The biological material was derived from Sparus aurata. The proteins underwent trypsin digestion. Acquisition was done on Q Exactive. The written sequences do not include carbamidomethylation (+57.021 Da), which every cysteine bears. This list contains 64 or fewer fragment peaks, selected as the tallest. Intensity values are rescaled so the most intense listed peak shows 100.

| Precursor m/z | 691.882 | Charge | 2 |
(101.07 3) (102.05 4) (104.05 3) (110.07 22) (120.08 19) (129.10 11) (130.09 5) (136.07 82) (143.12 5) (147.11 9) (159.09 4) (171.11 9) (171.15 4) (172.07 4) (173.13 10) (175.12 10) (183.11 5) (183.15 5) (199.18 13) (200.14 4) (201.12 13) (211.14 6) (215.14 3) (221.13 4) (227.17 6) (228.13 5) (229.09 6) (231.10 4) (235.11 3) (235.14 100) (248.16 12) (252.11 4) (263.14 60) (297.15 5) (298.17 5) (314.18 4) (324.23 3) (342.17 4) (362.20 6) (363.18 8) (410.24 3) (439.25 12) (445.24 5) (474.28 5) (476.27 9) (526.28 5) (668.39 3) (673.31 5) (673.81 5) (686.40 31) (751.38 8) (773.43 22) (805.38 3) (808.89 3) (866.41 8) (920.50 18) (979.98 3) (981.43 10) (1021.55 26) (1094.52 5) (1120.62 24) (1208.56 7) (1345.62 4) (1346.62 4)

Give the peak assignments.
- y1, 147.11
- y2, 248.16
- y3, 363.18
- y4, 476.27
- y6, 686.40
- y7, 773.43
- y8, 920.50
- y9, 1021.55
- y10, 1120.62
- b2, 263.14
- b3, 362.20
- y1-H2O, 129.10
- y1-NH3, 130.09
- y6-H2O, 668.39
- b4-H2O, 445.24
- a2, 235.14
- internal-VT-CO, 173.13
- internal-VT-H2O, 183.11
- internal-PL-CO, 183.15
- internal-LL-CO, 199.18
- internal-VT, 201.12
- internal-PL, 211.14
- internal-LL, 227.17
- internal-FS, 235.11
- internal-SPL, 298.17
- internal-PLL, 324.23
- internal-PLLD, 439.25
- F immonium, 120.08
- Y immonium, 136.07

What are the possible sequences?
YVVTFSPLLDTK (99%)

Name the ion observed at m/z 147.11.
That's y1 at m/z 147.11, in other words the last residue (K), charge 1+.

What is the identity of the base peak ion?
m/z 235.14, ion a2, the first 2 residues (YV), charge 1+, minus CO.

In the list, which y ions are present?
y1, y2, y3, y4, y6, y7, y8, y9 and y10.

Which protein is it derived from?
Eukaryotic translation initiation factor 3 subunit B (EIF3B, A0A671UUP7), residues 268 to 279.